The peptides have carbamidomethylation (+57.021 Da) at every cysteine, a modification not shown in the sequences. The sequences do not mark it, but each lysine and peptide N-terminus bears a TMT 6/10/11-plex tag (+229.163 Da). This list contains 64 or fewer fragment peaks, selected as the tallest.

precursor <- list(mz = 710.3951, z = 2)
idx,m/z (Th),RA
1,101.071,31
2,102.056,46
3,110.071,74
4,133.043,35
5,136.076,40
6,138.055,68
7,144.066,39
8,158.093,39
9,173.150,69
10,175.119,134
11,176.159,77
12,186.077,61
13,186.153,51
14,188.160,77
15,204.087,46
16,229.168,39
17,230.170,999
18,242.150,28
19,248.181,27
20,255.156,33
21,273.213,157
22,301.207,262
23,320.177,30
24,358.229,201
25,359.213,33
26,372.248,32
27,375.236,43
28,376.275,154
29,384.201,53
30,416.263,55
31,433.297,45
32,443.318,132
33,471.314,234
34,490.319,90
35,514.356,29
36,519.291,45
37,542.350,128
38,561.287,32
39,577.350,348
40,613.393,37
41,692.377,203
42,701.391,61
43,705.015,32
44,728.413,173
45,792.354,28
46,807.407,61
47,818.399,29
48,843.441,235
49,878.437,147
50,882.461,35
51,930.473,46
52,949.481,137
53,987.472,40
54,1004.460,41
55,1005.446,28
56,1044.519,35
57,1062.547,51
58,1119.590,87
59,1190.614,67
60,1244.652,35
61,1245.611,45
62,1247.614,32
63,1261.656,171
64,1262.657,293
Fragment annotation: 230.170 tag ion; 577.350 y4; 301.207 b1; 843.441 b7; 471.314 b3; 692.377 y5; 358.229 b2; 728.413 b6; 273.213 a1; 376.275 y1; 878.437 y7; 949.481 y8; 443.318 a3; 542.350 b4; 490.319 y3; 1119.590 y10; 701.391 parent-H2O++; 807.407 y6; 930.473 b8; 433.297 y2; 613.393 b5; 1044.519 b10; 514.356 a4; 242.150 int GLA
Hits: {"AGLAADDSGGK": 0.99}
Modified residues: only the fixed ones; Formula: C54[13C]8H104N14[15N]2O21; Monoisotopic mass: 1418.7771 Da; Explained intensity: 64%; Protein match: Transmembrane protein 157 (FAM174A, A0A8C0SMD7)

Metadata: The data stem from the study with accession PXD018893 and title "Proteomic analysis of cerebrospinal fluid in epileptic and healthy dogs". The sample was obtained from Canis lupus familiaris. Experimental condition: material: cerebrospinal fluid. The protease used was trypsin. Instrument used: Q Exactive Plus.